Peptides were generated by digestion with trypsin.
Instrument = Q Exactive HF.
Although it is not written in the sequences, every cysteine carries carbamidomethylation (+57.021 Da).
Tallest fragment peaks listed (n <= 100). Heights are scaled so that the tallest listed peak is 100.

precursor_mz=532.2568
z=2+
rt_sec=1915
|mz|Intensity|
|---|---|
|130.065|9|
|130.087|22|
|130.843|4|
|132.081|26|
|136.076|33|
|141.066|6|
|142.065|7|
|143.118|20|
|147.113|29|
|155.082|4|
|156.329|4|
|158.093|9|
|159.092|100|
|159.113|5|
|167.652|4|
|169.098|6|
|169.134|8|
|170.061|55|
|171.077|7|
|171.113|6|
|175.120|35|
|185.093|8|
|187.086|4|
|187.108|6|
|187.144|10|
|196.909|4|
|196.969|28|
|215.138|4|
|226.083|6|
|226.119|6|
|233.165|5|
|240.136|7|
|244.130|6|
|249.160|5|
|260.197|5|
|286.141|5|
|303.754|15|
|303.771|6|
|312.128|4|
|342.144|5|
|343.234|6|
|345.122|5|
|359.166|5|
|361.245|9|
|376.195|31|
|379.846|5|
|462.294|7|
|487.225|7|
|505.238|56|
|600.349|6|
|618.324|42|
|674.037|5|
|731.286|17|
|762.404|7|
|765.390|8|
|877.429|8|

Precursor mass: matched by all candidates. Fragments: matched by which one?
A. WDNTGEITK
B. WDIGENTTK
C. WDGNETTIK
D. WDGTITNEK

C, namely WDGNETTIK.

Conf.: very high
Fragment ions: 130.09 (y1-NH3); 147.11 (y1); 159.09 (immonium W); 260.20 (y2); 343.23 (y3-H2O); 361.25 (y3); 462.29 (y4); 762.40 (y7); 877.43 (y8)
Further peaks fit a co-eluting peptide: VDKENEDFLESNR, charge 3, m/z 532.25; its peaks: 175.12 (y1); 376.20 (y3); 505.24 (y4); 618.32 (y5); 765.39 (y6)